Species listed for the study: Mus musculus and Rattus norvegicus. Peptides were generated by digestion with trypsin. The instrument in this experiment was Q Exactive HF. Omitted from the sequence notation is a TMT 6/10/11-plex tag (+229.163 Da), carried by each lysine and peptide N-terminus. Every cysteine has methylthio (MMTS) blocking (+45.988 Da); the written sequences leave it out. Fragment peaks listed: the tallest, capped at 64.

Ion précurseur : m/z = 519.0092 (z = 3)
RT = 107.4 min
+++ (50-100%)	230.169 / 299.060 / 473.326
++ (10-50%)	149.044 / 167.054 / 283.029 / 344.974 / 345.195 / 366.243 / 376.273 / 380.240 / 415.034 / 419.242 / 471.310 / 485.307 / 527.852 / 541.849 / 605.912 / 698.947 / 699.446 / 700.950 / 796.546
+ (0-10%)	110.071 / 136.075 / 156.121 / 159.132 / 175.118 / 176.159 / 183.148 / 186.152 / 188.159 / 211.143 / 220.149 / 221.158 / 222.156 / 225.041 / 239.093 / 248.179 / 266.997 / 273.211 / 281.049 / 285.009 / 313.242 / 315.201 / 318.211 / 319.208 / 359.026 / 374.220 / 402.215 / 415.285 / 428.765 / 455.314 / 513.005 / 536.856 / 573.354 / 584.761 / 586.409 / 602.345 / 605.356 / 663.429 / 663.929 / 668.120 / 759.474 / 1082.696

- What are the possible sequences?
  DGKPLLPK
Certainty: very strong

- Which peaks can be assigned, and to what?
  230.169 is intact tag | 345.195 is b1 | 374.220 is a2 | 376.273 is y1 | 380.240 is b3 2+ | 402.215 is b2 | 428.765 is b4 2+ | 455.314 is y2-H2O | 473.326 is y2 | 485.307 is b5 2+ | 513.005 is parent-H2O 3+ | 541.849 is b6 2+ | 586.409 is y3 | 605.912 is y7 2+ | 759.474 is b3 | 796.546 is y5 | 1082.696 is b6

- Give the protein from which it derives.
  Calpastatin (Cast, P51125, Mus musculus), residues 568 to 575 (other genes whose proteins hold it: 1).